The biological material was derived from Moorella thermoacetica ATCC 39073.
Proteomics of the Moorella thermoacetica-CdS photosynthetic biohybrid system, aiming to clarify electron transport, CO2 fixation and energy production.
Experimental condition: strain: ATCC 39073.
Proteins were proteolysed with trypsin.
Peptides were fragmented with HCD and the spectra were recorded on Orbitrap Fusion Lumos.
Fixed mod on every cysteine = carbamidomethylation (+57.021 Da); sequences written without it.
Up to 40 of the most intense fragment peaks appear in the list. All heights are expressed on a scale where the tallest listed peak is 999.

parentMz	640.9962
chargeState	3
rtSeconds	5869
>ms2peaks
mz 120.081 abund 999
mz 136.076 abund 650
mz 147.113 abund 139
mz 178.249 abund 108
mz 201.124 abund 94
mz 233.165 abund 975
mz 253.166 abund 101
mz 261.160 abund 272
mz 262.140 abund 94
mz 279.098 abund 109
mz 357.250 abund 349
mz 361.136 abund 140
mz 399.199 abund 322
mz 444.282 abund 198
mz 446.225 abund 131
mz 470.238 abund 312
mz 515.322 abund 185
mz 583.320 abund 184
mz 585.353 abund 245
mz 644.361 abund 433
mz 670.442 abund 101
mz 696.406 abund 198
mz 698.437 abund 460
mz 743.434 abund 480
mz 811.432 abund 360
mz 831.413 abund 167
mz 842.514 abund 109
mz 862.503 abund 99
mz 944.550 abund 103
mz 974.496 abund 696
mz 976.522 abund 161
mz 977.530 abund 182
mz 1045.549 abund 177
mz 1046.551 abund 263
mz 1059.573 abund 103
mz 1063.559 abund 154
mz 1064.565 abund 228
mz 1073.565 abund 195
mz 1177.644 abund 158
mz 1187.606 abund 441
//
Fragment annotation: Imm-F 120.081; a2 233.165; y8 974.496; Imm-Y 136.076; y10 1187.606; y7 811.432; y3 399.199; y4 470.238; b2 261.160; y6 696.406; y9 1073.565; y5 583.320; int TSDG 361.136; y1 147.113; int YD 279.098; y2 262.140
Match: FLTSDGINVYDLLAHDK, probability 99%
Cleavages seen: 11 of 16
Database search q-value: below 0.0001
Organism: Moorella thermoacetica